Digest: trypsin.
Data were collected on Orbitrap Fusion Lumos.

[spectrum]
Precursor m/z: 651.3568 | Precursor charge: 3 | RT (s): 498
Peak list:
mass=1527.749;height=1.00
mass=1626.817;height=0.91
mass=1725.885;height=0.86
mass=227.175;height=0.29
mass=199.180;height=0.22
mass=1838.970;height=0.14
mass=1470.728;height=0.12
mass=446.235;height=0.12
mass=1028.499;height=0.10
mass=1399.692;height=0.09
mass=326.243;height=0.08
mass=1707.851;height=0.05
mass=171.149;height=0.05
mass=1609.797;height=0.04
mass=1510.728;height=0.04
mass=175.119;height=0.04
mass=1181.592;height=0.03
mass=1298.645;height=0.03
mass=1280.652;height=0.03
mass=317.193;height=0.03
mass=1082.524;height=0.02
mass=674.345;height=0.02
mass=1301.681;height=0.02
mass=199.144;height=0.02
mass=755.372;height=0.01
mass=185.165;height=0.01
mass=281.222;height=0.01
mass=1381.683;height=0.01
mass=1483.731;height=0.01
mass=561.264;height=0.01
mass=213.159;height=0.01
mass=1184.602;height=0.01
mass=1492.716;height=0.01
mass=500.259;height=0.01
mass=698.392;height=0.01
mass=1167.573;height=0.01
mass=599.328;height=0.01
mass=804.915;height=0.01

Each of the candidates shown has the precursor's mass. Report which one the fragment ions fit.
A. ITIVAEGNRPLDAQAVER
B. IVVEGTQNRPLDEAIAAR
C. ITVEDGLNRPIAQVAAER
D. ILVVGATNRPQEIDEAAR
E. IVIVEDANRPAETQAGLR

Best fit: D

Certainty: very high
Ions assigned: [(171.149, "int. VV-CO"), (175.119, "y1"), (185.165, "int. LV-CO"), (199.144, "int. VV"), (199.180, "a2"), (213.159, "int. LV"), (227.175, "b2"), (317.193, "y3"), (326.243, "b3"), (446.235, "y4"), (561.264, "y5"), (674.345, "y6"), (755.372, "y14-H2O^2"), (804.915, "y15-H2O^2"), (1028.499, "y9"), (1167.573, "y10-NH3"), (1184.602, "y10"), (1298.645, "y11"), (1381.683, "y12-H2O"), (1399.692, "y12"), (1470.728, "y13"), (1510.728, "y14-NH3"), (1527.749, "y14"), (1609.797, "y15-NH3"), (1626.817, "y15"), (1725.885, "y16"), (1838.970, "y17")]